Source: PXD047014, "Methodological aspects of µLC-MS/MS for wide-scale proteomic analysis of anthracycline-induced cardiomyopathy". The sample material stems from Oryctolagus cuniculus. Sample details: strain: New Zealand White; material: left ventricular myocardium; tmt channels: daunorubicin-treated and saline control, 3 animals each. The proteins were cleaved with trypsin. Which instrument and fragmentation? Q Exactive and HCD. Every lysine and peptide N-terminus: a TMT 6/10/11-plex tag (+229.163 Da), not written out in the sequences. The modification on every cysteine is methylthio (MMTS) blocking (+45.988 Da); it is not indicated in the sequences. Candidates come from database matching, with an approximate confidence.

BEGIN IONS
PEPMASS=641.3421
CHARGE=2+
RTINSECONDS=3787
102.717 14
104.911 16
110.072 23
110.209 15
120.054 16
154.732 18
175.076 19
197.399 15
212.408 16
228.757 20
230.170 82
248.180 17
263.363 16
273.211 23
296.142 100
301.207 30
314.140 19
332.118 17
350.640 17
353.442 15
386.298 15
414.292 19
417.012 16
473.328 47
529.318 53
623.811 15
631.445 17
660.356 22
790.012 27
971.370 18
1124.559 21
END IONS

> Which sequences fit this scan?
AIDMCPK
ID confidence: 0.98
Also possible: none found

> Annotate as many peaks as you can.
{"473.328": "y2", "301.207": "b1", "414.292": "b2", "529.318": "b3", "660.356": "b4", "273.211": "a1", "386.298": "a2", "230.170": "tag ion"}

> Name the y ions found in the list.
y2.

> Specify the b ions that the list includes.
b1, b2, b3 and b4.

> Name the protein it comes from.
DnaJ homolog subfamily C member 7 (DNAJC7, G1T520), residues 54 to 60.

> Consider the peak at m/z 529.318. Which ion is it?
m/z 529.318 is assigned as b3, that is, the first 3 residues (AID), charge 1+.